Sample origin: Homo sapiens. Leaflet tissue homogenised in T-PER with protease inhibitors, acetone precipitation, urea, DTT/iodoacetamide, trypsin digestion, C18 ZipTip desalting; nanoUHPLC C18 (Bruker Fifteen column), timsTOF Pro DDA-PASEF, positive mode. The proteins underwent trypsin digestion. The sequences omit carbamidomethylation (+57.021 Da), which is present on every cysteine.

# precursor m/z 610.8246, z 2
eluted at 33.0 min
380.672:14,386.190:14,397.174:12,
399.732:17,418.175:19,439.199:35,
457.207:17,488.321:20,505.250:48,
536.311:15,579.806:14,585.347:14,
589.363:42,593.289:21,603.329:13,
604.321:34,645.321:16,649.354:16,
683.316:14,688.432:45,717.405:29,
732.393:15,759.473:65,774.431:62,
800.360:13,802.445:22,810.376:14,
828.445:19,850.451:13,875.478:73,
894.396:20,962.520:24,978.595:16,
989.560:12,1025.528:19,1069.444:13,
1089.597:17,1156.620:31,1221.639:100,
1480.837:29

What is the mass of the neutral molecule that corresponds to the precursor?
1219.635 Da, which is the difference m/z − 1.00728 multiplied by 2.

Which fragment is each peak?
505.25	y4
604.32	y5
717.41	y6
774.43	y7
875.48	y8
1089.60	y10
536.31	y10-H2O^2+

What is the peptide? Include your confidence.
MTLTGIVSWGR
Confidence: 0.99

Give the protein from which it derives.
Urokinase-type plasminogen activator (PLAU, P00749), residues 388 to 398.

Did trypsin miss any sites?
No missed sites.

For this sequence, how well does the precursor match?
The mass error is -3.0 ppm, as the calculated m/z is 610.8264.